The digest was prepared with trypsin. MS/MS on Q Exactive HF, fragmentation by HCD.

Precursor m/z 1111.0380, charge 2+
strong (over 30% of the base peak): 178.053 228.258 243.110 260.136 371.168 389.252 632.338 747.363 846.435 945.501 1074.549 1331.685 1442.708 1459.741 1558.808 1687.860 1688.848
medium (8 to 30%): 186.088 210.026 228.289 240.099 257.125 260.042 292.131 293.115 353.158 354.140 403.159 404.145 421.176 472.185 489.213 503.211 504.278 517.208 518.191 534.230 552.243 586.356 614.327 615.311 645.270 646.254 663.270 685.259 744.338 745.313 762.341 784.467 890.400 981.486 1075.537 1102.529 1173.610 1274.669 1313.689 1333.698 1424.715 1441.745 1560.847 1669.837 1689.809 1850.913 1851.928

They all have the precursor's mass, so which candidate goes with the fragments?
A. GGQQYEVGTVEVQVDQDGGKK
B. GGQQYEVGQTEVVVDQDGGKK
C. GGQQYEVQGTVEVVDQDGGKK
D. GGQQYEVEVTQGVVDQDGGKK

Answer: C, GGQQYEVQGTVEVVDQDGGKK. Matched b and y ions stand at 14 for A, 17 for B, 20 for C and 15 for D.

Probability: 0.99
Peak identities: internal GQ (186.088); b3 (243.110); internal QQ (257.125); internal QY (292.131); internal YE (293.115); b4-H2O (353.158); b4-NH3 (354.140); b4 (371.168); y4 (389.252); y5 (504.278); b5-NH3 (517.208); b5 (534.230); y6-H2O (614.327); y6-NH3 (615.311); y6 (632.338); b6-H2O (645.270); b6-NH3 (646.254); b6 (663.270); b7-H2O (744.338); b7-NH3 (745.313); y7 (747.363); b7 (762.341); y8 (846.435); b8 (890.400); y9 (945.501); y18-NH3 2+ (981.486); y10 (1074.549); precursor-NH3 2+ (1102.529); y11 (1173.610); y12 (1274.669); y13 (1331.685); y14-H2O (1441.745); y14-NH3 (1442.708); y14 (1459.741); y15 (1558.808); y16-H2O (1669.837); y16 (1687.860); y17 (1850.913); y17 isotope (1851.928)